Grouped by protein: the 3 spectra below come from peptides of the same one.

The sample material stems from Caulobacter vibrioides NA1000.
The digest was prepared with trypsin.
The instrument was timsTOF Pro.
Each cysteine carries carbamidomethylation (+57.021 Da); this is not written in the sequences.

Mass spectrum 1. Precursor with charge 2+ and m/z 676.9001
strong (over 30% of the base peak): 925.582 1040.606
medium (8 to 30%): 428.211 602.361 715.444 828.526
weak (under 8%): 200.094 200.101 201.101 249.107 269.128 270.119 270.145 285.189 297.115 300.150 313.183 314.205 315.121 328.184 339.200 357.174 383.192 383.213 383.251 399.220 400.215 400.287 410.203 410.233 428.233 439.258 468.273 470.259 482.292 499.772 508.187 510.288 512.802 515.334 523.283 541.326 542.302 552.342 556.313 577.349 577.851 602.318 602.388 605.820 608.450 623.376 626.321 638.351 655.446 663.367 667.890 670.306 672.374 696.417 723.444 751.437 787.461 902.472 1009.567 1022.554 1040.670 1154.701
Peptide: GAALDPILSGLVAR (confidence 99%)
Peak identities: 515.334 (y5), 602.361 (y6), 715.444 (y7), 828.526 (y8), 925.582 (y9), 1040.606 (y10), 577.349 (y11^2+), 200.101 (b3), 313.183 (b4), 428.211 (b5), 638.351 (b7), 751.437 (b8), 410.203 (b5-18), 285.189 (a4), 400.215 (a5), 667.890 (precursor-18^2+), 314.205 (int ILS), 577.851 (y11^2+ isotope)

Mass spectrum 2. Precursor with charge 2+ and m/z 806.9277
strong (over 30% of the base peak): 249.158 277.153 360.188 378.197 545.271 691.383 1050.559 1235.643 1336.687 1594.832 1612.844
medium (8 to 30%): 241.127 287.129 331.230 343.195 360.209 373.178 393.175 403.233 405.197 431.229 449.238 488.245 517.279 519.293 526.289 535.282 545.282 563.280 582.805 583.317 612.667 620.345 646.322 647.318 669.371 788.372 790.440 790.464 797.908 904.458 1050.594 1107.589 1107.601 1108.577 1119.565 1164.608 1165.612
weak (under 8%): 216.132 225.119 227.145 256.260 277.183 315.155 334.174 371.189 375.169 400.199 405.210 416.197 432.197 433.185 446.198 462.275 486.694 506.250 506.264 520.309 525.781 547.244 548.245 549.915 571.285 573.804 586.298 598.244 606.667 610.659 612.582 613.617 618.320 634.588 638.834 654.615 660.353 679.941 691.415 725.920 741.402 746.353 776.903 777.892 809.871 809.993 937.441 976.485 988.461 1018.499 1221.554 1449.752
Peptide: YLTAGGPYVATGMIAK (confidence 99%)
Peak identities: 331.230 (y3), 462.275 (y4), 519.293 (y5), 620.345 (y6), 691.383 (y7), 790.440 (y8), 1050.559 (y10), 525.781 (y10^2+), 1107.589 (y11), 1164.608 (y12), 582.805 (y12^2+), 1235.643 (y13), 618.320 (y13^2+), 1336.687 (y14), 1449.752 (y15), 277.153 (b2), 378.197 (b3), 449.238 (b4), 506.264 (b5), 563.280 (b6), 517.279 (y10-17^2+), 545.282 (y11-18^2+), 573.804 (y12-18^2+), 360.188 (b3-18), 431.229 (b4-18), 488.245 (b5-18), 545.271 (b6-18), 904.458 (b9-18), 249.158 (a2), 535.282 (a6), 797.908 (precursor-18^2+), 334.174 (int YVA), 343.195 (int LTAG), 1165.612 (y12 isotope)

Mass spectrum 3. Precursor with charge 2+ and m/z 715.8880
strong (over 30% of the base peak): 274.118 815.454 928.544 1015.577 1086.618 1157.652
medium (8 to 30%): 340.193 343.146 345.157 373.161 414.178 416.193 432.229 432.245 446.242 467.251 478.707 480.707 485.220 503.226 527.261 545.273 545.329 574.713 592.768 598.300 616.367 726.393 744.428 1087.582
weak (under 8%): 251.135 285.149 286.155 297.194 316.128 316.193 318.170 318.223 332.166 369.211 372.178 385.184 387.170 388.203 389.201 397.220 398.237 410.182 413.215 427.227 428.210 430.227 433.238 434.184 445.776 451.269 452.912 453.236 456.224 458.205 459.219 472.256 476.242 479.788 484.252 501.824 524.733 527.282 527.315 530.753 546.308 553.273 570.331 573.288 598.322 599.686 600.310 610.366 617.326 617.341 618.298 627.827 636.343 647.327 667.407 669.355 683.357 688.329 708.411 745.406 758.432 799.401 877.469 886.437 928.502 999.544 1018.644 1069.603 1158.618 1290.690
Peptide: AAMAASIAQALDGLK (confidence 99%)
Peak identities: 432.245 (y4), 545.329 (y5), 616.367 (y6), 744.428 (y7), 815.454 (y8), 928.544 (y9), 1015.577 (y10), 1086.618 (y11), 1157.652 (y12), 274.118 (b3), 345.157 (b4), 416.193 (b5), 503.226 (b6), 886.437 (b10), 999.544 (b11), 527.315 (y5-18), 1069.603 (y11-17), 570.331 (y12-18^2+), 636.343 (y13-17^2+), 485.220 (b6-18), 598.300 (b7-18), 388.203 (a5), 428.210 (int QALD)

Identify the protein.
YicC-family protein (CCNA_01752, A0A0H3C858).

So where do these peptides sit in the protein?
YLTAGGPYVATGMIAK (88-103), AAMAASIAQALDGLK (133-147), GAALDPILSGLVAR (154-167).

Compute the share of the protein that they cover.
Out of 293 residues, 45; that is 15%.